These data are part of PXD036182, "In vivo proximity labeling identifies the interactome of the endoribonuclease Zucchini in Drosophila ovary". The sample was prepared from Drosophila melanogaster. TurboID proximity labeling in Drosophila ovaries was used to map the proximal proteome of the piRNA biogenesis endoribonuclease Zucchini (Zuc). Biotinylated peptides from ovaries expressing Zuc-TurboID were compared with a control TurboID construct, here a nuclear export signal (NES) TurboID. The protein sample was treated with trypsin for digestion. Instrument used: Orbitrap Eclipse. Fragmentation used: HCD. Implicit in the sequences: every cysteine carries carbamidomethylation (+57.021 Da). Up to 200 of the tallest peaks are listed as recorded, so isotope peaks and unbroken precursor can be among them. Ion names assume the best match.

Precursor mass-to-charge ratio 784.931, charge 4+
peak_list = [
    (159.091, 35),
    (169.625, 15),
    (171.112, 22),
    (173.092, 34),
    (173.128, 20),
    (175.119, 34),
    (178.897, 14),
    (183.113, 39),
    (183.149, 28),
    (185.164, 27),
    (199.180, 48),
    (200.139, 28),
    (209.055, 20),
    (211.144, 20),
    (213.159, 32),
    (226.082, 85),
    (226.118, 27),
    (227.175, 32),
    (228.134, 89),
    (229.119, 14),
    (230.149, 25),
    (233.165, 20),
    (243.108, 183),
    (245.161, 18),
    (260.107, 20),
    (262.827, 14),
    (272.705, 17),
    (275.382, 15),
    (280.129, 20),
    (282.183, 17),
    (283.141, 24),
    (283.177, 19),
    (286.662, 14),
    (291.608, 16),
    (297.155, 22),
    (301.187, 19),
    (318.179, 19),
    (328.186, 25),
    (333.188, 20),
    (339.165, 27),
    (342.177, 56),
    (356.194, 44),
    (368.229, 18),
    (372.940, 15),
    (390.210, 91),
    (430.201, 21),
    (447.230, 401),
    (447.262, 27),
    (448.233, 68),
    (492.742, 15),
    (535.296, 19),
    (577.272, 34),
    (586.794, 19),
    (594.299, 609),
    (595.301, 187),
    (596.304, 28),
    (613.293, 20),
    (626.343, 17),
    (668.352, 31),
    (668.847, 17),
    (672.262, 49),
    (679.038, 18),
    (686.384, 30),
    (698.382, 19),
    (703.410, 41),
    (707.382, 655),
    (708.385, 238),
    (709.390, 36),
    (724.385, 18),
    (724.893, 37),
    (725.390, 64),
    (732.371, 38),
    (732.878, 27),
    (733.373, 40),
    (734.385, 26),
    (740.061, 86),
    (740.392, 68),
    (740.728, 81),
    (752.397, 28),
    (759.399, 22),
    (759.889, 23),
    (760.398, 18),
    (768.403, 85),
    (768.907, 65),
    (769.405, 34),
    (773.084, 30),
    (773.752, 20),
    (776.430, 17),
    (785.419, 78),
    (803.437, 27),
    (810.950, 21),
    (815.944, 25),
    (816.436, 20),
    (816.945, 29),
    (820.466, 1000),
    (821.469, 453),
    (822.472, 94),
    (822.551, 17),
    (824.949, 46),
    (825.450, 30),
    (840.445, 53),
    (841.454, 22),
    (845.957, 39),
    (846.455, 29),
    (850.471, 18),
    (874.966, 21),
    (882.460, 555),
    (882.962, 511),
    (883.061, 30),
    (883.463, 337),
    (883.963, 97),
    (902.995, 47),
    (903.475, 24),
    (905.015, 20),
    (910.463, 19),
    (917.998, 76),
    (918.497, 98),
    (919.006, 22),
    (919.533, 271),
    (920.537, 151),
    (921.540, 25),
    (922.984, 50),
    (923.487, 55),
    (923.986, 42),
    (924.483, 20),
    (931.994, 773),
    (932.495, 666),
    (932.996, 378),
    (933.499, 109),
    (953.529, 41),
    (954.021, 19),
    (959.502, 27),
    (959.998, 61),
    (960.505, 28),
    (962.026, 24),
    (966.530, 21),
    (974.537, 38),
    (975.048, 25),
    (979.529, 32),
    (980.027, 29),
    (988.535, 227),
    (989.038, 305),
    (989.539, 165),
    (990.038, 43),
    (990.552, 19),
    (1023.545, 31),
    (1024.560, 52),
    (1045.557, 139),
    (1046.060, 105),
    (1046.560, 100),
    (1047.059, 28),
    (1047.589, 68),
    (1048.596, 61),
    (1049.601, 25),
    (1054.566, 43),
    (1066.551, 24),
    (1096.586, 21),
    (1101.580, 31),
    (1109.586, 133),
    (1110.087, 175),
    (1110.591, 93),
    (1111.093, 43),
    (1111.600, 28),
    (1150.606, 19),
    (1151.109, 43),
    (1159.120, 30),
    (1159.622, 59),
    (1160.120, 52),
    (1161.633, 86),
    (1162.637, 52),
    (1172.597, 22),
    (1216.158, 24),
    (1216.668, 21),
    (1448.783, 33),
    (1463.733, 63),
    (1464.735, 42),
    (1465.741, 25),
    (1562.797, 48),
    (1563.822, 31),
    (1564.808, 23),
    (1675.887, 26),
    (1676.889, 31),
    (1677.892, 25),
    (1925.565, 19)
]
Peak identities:
y1	175.119
y3	333.188
y4	390.210
y5	447.230
y6	594.299
y7	707.382
y8	820.466
y9	919.533
y10	1047.589
y11	1161.633
b2	173.092
b3	301.187
b8	840.445
b9	953.529
b10	1024.560
b13^2+	668.352
b14	1448.783
b14^2+	724.893
b15^2+	768.403
b16^2+	824.949
b17^2+	882.460
b18^2+	931.994
b19^2+	988.535
b20^2+	1045.557
b21^2+	1109.586
b21^3+	740.061
b22^2+	1159.120
b22^3+	773.084
y5-NH3	430.201
y6-NH3	577.272
y8-NH3	803.437
b3-H2O	283.177
b15-H2O^2+	759.399
b15-NH3^2+	759.889
b16-H2O^2+	815.944
b18-H2O^2+	922.984
b19-H2O^2+	979.529
b22-NH3^2+	1150.606
int(PL-CO)	183.149
int(VI-CO)	185.164
int(IL-CO)	199.180
int(IN-CO)	200.139
int(PL)	211.144
int(VI)	213.159
int(IL)	227.175
int(IN)	228.134
int(LD)	229.119
int(TK)	230.149
int(NQ)	243.108
int(LFG)	318.179
int(LDV)	328.186
int(NQV)	342.177
int(INQ)	356.194
y5 isotope	448.233
y6 isotope	595.301
y6 2nd isotope	596.304
b13^2+ isotope	668.847
y7 isotope	708.385
y7 2nd isotope	709.390
b14^2+ isotope	725.390
b21^3+ isotope	740.392
b21^3+ 2nd isotope	740.728
b15^2+ isotope	768.907
b15^2+ 2nd isotope	769.405
y8 isotope	821.469
y8 2nd isotope	822.472
b16^2+ isotope	825.450
b8 isotope	841.454
b17^2+ isotope	882.962
b17^2+ 2nd isotope	883.463
b17^2+ 3rd isotope	883.963
y9 isotope	920.537
y9 2nd isotope	921.540
b18-H2O^2+ isotope	923.487
b18-H2O^2+ 2nd isotope	923.986
b18-H2O^2+ 3rd isotope	924.483
b18^2+ isotope	932.495
b18^2+ 2nd isotope	932.996
b18^2+ 3rd isotope	933.499
b19-H2O^2+ isotope	980.027
b19^2+ isotope	989.038
b19^2+ 2nd isotope	989.539
b19^2+ 3rd isotope	990.038
b20^2+ isotope	1046.060
b20^2+ 2nd isotope	1046.560
b20^2+ 3rd isotope	1047.059
y10 isotope	1048.596
y10 2nd isotope	1049.601
b21^2+ isotope	1110.087
b21^2+ 2nd isotope	1110.591
b21^2+ 3rd isotope	1111.093
b22-NH3^2+ isotope	1151.109
b22^2+ isotope	1159.622
b22^2+ 2nd isotope	1160.120
y11 isotope	1162.637
Possible sequences:
* ATKPLEEALASSHLSLDVINQVILFGGGTR [confident]
Modified residues: none; Elemental formula: C139H230N38O44; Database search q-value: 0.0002